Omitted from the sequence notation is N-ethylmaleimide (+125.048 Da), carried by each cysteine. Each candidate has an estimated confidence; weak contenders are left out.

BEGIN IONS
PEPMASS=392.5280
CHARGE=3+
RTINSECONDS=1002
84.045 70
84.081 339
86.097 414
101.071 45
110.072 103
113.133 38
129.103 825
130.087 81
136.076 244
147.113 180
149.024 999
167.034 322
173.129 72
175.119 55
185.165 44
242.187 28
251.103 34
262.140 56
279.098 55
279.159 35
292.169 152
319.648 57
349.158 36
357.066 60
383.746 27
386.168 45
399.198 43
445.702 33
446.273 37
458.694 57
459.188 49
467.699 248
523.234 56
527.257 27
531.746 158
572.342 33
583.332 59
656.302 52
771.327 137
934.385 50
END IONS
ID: LKYDEQHDK
Match probability: 99%
Other possibilities: none
Molecular formula: C51H78N14O18
Theoretical neutral mass: 1174.5619 Da
Error: +0.3 ppm
Matched intensity: 62%
Bonds covered: 8 of 8
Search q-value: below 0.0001
Measured neutral mass: 1174.562 Da
Residues whose order the peaks leave open: none
Assigned peaks:
* 84.05 = Imm-E-H2O
* 84.08 = Imm-K-NH3
* 86.10 = Imm-L/I
* 101.07 = Imm-Q
* 110.07 = Imm-H
* 129.10 = y1-H2O
* 130.09 = y1-NH3
* 136.08 = Imm-Y
* 147.11 = y1
* 242.19 = b2
* 262.14 = y2
* 319.65 = y5-H2O^2
* 386.17 = y6^2
* 399.20 = y3
* 458.69 = y7-H2O^2
* 459.19 = y7-NH3^2
* 467.70 = y7^2
* 523.23 = y8-NH3^2
* 527.26 = y4
* 531.75 = y8^2
* 656.30 = y5
* 771.33 = y6
* 934.39 = y7

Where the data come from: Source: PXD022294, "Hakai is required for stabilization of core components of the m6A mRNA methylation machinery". The sample analysed here came from Drosophila melanogaster. Recorded for this sample: strain: S2R+; material: cells; genotype: control knockdown (lacZ dsRNA). Digestion was done with trypsin. Instrument: Q Exactive Plus (fragmentation by HCD).